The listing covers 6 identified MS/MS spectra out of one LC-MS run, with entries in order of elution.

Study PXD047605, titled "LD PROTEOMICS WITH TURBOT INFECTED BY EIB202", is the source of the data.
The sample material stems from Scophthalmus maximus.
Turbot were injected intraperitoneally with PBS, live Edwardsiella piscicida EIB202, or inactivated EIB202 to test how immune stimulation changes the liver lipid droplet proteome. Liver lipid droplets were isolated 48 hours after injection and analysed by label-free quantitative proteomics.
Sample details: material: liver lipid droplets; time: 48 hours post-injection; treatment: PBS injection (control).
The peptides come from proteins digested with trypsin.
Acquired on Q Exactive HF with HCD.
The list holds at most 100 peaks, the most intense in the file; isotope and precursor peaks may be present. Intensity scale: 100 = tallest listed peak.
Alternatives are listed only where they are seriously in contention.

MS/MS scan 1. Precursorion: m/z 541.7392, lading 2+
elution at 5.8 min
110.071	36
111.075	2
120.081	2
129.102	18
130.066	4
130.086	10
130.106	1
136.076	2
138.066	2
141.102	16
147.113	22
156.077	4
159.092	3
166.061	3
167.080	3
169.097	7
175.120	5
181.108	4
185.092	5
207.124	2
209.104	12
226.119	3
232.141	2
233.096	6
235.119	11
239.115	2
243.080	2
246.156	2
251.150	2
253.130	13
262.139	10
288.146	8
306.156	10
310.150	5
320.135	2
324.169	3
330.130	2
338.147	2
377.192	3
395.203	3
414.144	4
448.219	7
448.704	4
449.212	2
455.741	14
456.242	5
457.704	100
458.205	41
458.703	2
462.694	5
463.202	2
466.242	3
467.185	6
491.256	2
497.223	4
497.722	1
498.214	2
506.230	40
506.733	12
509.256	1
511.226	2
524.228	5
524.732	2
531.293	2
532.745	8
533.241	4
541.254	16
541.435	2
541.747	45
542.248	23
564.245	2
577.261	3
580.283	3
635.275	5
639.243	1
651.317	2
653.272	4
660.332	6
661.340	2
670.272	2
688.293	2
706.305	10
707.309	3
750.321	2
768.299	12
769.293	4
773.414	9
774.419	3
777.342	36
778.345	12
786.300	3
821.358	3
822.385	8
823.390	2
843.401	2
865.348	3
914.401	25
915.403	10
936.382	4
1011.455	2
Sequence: EMGGGANAAAPH
P(correct): 0.99
Modifications: none
Molecular formula: C43H67N15O16S
Backbone bonds with an ion: 8 of 11
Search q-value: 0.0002
Peak identities: 110.071 immonium H, 253.130 y2, 235.119 y2-H2O, 822.385 y10, 233.096 a2, 156.077 y1, 414.144 b5-H2O, 580.283 y6, 324.169 y3, 395.203 y4, 466.242 y5, 243.080 b2-H2O, 138.066 y1-H2O, 111.075 immonium H iso1, 823.390 y10 iso1, 651.317 y7
Further peaks fit a co-eluting peptide: APHAEEWDK/2 at m/z 541.75, with 147.113 y1, 169.097 b2, 262.139 y2, 306.156 b3, 377.192 b4, 448.219 y3, 577.261 y4, 635.275 b6, 706.305 y5, 777.342 y6, 821.358 b7, 914.401 y7, 936.382 b8, 1011.455 y8

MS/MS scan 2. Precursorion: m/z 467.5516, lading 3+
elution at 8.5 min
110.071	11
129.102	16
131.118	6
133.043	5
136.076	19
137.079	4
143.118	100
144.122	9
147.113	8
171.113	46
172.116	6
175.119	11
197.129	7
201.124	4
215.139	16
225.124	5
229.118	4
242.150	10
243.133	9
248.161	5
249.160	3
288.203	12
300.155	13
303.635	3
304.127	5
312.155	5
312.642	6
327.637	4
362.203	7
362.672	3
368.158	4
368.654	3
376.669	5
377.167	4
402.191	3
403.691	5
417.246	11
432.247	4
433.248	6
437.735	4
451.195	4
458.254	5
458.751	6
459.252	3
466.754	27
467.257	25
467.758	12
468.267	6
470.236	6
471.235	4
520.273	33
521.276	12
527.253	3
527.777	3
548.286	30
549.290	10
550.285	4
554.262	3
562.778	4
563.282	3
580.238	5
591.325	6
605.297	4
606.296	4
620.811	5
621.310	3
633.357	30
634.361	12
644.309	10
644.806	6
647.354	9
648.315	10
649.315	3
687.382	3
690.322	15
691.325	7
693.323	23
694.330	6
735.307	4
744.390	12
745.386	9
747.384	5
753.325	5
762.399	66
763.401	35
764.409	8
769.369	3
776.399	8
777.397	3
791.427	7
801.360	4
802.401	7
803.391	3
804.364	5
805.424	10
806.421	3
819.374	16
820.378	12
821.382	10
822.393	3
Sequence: C(+57.02)GEIGHVAVNC(+57.02)GK
P(correct): 0.90
Modifications: carbamidomethylation on C1 and carbamidomethylation on C11
Molecular formula: C56H93N19O19S2
Backbone bonds with an ion: 5 of 12
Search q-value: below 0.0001
Peak identities: 129.102 y1-H2O, 110.071 immonium H, 648.315 y6, 147.113 y1, 620.811 y12++, 133.043 a1, 747.384 y7, 327.637 b6++, 621.310 y12++ iso1, 649.315 y6 iso1, 527.777 y10++
Further peaks fit a co-eluting peptide: AVELSANTK/2 at m/z 466.76, with 171.113 b2, 248.161 y2, 300.155 b3, 362.203 y3, 520.273 y5, 633.357 y6, 762.399 y7

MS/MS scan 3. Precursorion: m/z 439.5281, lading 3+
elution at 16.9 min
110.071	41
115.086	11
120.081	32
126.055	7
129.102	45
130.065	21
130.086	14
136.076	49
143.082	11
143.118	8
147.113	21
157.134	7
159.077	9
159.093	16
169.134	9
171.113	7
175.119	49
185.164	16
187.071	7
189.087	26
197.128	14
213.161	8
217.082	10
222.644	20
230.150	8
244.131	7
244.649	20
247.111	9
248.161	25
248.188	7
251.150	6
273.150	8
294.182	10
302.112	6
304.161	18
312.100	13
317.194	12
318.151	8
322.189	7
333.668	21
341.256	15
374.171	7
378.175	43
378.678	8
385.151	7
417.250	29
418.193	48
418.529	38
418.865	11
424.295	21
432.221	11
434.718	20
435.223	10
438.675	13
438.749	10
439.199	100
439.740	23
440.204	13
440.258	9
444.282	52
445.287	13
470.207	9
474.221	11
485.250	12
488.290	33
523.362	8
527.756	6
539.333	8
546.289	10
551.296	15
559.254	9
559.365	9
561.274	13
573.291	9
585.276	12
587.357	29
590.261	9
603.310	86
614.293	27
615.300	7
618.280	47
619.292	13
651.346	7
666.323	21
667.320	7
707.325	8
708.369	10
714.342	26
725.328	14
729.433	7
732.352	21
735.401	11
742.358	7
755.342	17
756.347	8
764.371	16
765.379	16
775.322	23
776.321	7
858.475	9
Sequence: M(+15.99)DWLHGEDAAR
P(correct): 0.99
Modifications: oxidation on M1
Molecular formula: C55H81N17O19S
Backbone bonds with an ion: 8 of 10
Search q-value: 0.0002
Peak identities: 175.119 y1, 418.193 precursor-CH4SO+++, 618.280 y6, 378.175 y7++, 110.071 immonium H, 418.529 precursor-CH4SO+++ iso1, 434.718 y8++, 755.342 y7, 159.093 immonium W, 317.194 y3, 585.276 y10++, 418.865 precursor-CH4SO+++ iso2, 432.221 y4, 435.223 y8++ iso1, 378.678 y7++ iso1, 756.347 y7 iso1, 385.151 b3-CH4SO, 527.756 y9++
Further peaks fit a co-eluting peptide: SEDKEWVPVTK/3 at m/z 439.89, with 147.113 y1, 217.082 b2, 248.161 y2, 444.282 y4, 729.433 y6, 775.322 b6, 858.475 y7

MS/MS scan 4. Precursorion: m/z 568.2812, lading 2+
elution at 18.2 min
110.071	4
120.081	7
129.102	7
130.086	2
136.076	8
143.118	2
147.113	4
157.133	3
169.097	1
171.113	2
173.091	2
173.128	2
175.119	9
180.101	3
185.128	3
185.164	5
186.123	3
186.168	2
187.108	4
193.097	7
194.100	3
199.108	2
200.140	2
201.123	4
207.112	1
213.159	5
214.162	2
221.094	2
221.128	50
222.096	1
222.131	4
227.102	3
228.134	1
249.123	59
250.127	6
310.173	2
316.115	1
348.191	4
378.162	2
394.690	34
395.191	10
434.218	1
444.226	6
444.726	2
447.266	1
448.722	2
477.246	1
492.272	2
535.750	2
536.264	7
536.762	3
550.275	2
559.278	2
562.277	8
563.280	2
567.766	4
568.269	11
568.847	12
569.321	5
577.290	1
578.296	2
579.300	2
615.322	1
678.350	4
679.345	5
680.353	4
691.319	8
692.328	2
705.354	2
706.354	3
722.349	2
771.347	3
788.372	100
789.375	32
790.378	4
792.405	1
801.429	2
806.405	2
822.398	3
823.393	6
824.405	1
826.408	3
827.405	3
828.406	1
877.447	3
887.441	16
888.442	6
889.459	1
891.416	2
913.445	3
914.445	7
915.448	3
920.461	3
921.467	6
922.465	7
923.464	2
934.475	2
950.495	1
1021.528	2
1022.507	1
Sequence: TFVPEQC(+57.02)VR
P(correct): 0.99
Modifications: carbamidomethylation on C7
Molecular formula: C49H78N14O15S
Backbone bonds with an ion: 6 of 8
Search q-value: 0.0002
Peak identities: 788.372 y6, 249.123 b2, 221.128 a2, 394.690 y6++, 789.375 y6 iso1, 887.441 y7, 395.191 y6++ iso1, 175.119 y1, 562.277 y4, 691.319 y5, 120.081 immonium F, 888.442 y7 iso1, 250.127 b2 iso1, 444.226 y7++, 348.191 b3, 222.131 a2 iso1, 790.378 y6 iso2, 771.347 y6-NH3, 227.102 internal PE, 444.726 y7++ iso1, 199.108 internal PE-CO, 692.328 y5 iso1, 559.278 precursor-H2O++, 563.280 y4 iso1, 434.218 y3

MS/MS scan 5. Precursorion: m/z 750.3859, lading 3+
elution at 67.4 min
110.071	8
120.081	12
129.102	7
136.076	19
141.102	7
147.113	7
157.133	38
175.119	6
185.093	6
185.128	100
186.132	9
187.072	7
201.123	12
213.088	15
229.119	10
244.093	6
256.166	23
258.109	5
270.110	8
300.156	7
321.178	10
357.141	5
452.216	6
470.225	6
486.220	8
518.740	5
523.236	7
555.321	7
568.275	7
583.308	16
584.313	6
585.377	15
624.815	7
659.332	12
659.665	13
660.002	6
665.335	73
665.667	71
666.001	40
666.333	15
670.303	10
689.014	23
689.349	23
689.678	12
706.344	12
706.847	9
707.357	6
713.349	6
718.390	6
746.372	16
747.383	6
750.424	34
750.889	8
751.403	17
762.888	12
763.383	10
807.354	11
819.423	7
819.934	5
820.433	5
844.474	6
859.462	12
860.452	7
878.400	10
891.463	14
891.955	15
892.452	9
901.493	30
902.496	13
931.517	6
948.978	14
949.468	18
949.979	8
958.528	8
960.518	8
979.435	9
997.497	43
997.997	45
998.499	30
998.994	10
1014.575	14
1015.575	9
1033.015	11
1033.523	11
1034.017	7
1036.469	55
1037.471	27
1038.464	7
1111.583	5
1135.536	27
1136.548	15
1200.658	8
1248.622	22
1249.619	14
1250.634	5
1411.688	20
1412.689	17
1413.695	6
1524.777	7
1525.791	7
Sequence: LAAPDGSLLYLVGTAHFSDSSK
P(correct): 0.99
Modifications: none
Molecular formula: C101H157N25O33
Backbone bonds with an ion: 15 of 21
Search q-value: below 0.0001
Peak identities: 185.128 b2, 665.335 y19+++, 665.667 y19+++ iso1, 1036.469 y10, 997.997 y19++ iso1, 997.497 y19++, 666.001 y19+++ iso2, 157.133 a2, 998.499 y19++ iso2, 1037.471 y10 iso1, 1135.536 y11, 256.166 b3, 689.014 y20+++, 689.349 y20+++ iso1, 1248.622 y12, 1411.688 y13, 136.076 immonium Y, 1412.689 y13 iso1, 583.308 internal PDGSLL, 666.333 y19+++ iso3, 1136.548 y11 iso1, 213.088 internal PD, 1249.619 y12 iso1, 948.978 y18++, 891.463 y17++, 120.081 immonium F, 689.678 y20+++ iso2, 706.344 y13++, 762.888 y14++, 201.123 internal SL, 1033.523 y20++ iso1, 1033.015 y20++, 998.994 y19++ iso3, 321.178 y3, 670.303 y6, 878.400 y8, 186.132 b2 iso1, 706.847 y13++ iso1, 110.071 immonium H, 270.110 internal PDG, 624.815 y12++, 819.423 y15++, 129.102 y1-H2O, 523.236 y5, 147.113 y1, 568.275 y11++, 1525.791 y14 iso1, 1034.017 y20++ iso2, 1524.777 y14, 1413.695 y13 iso2, 470.225 internal PDGSL, 584.313 internal PDGSLL iso1, 185.093 internal PD-CO, 518.740 y10++, 357.141 internal PDGS

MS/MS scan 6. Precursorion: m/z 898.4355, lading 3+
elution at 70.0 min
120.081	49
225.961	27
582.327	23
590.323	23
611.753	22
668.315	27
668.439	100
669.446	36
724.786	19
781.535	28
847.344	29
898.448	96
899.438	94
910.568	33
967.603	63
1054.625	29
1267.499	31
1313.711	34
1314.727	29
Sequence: NM(+15.99)FSHDVSEFGLDGSSGELPLVAIR
P(correct): 0.90
Modifications: oxidation on M2
Molecular formula: C117H181N31O40S
Backbone bonds with an ion: 8 of 24
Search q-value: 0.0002
Peak identities: 668.439 y6, 967.603 y9, 120.081 immonium F, 669.446 y6 iso1, 1313.711 y13, 910.568 y8, 1267.499 b11, 1054.625 y10, 847.344 b7, 781.535 y7